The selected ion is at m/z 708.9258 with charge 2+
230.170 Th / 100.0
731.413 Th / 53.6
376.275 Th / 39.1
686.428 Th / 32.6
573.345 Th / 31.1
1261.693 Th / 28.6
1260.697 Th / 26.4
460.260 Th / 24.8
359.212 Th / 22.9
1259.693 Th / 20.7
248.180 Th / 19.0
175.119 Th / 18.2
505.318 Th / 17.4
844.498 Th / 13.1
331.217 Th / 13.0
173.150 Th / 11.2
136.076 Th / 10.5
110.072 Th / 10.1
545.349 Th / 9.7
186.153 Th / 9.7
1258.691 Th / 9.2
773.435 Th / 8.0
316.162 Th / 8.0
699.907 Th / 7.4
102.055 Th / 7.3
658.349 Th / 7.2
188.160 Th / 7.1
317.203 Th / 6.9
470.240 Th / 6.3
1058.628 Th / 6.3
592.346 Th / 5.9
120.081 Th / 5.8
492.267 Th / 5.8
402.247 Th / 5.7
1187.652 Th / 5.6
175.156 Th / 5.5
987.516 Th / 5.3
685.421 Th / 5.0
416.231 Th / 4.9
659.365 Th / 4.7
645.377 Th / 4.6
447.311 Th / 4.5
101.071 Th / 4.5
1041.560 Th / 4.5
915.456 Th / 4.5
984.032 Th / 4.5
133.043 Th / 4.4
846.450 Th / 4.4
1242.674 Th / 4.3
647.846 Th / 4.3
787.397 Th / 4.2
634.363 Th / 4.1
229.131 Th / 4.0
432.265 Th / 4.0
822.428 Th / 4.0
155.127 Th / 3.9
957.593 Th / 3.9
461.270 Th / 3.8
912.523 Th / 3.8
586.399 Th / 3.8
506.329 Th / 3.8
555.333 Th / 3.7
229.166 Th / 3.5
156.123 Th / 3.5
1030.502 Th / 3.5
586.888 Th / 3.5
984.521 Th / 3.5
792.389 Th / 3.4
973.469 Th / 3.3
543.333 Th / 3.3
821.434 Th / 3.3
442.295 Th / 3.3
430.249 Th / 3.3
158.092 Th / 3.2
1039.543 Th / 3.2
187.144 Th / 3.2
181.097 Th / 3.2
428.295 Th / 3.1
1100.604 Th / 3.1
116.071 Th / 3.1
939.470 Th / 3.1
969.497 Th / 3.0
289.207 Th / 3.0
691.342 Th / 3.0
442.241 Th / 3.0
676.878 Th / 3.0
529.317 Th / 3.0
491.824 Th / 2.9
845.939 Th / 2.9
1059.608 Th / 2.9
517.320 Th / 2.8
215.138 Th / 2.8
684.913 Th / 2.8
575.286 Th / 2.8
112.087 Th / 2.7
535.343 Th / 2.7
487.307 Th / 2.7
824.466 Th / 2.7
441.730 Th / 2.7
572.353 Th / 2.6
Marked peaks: 102.055 imm(E), 230.170 cleaved tag, 331.217 a1, 359.212 b1, 376.275 y1, 432.265 a2, 460.260 b2, 487.307 y2-H2O, 505.318 y2, 545.349 a3, 555.333 b3-H2O, 573.345 b3, 634.363 y3, 686.428 b4, 731.413 y4, 844.498 y5, 912.523 b6, 1041.560 b7, 1058.628 y7
Best hit: (tmt)-ETILPEEK(tmt) [probable, 90%]
Precursor error: +6.6 ppm
Share of listed intensity explained: 46%
Cleavages seen: 7 of 7
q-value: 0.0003
Neutral mass: 1415.837 Da
Another precursor seems to contribute: (tmt)-SLSQQIENIR [z=2] - 175.119 y1, 402.247 y3, 517.320 b3, 645.377 b4, 773.435 b5, 987.516 y8, 1100.604 y9

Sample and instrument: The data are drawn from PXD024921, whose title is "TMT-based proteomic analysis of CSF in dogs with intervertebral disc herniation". Source organism: Canis lupus familiaris. Proteolysis: trypsin. Spectrometer: Q Exactive Plus.